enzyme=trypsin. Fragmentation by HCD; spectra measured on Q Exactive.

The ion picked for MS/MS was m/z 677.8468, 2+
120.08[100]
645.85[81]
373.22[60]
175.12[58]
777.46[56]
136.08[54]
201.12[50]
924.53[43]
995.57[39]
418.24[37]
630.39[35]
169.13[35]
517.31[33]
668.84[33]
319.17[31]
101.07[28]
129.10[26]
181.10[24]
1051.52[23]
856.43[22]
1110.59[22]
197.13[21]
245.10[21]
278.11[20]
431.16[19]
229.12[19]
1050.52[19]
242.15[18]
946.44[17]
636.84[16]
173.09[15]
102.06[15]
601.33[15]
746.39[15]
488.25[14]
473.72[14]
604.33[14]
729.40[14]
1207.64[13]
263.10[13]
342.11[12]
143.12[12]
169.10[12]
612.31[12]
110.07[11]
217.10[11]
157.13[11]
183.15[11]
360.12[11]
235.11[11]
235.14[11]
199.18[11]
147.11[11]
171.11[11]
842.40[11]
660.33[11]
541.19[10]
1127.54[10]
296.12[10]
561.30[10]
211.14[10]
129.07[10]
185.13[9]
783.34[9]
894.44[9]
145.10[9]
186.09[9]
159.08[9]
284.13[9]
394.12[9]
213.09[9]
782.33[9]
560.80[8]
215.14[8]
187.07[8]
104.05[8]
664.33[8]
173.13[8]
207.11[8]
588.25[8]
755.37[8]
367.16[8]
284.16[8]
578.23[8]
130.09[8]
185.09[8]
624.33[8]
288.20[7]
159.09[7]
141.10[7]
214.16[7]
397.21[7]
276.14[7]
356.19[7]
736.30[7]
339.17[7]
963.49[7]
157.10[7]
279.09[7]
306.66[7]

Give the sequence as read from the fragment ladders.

Since the precursor at m/z 677.8468 has charge 2+, its neutral mass is 1353.679 Da.

y ladder from the C-terminus, baseline water + proton = 19.018:
y1 175.12: +156.10 = R
y3 319.17: +144.05 = a gap that fits G + S (order open)
y4 418.24: +99.07 = V
y5 517.31: +99.07 = V
y6 630.39: +113.08 = L/I
y7 777.46: +147.07 = F
y8 924.53: +147.07 = F
y9 995.57: +71.04 = A
y10 1110.59: +115.02 = D
y11 1207.64: +97.05 = P
From the end of the y ladder to the whole peptide (MH+): 147.05 = M(+15.99)

From the N-terminus, the b series, with one proton (1.007) as its origin:
b2 245.10: +244.09 = a gap that fits M(+15.99) + P (order open)
b3 360.12: +115.02 = D
b4 431.16: +71.04 = A
b5 578.23: +147.07 = F

Reading, N- to C-terminus: M[+15.9949]PDAFFLVV{144.05}R (unresolved stretches are given as masses). L = Leu or Ile.

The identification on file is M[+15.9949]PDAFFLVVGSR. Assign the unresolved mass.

144.05 Da is GS, whose residues add up to 144.053.
Peptide mass: 1353.675 Da (calculated).

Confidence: 99%
Assignments: 104.05 imm. M, 120.08 imm. F, 175.12 y1, 181.10 b2-CH4SO, 217.10 a2, 245.10 b2, 284.13 PDA internal, 296.12 b3-CH4SO, 319.17 y3, 342.11 b3-H2O, 360.12 b3, 367.16 b4-CH4SO, 418.24 y4, 431.16 b4, 517.31 y5, 578.23 b5, 604.33 y11++, 630.39 y6, 645.85 p-CH4SO++, 668.84 p-H2O++, 777.46 y7, 924.53 y8, 995.57 y9, 1110.59 y10, 1207.64 y11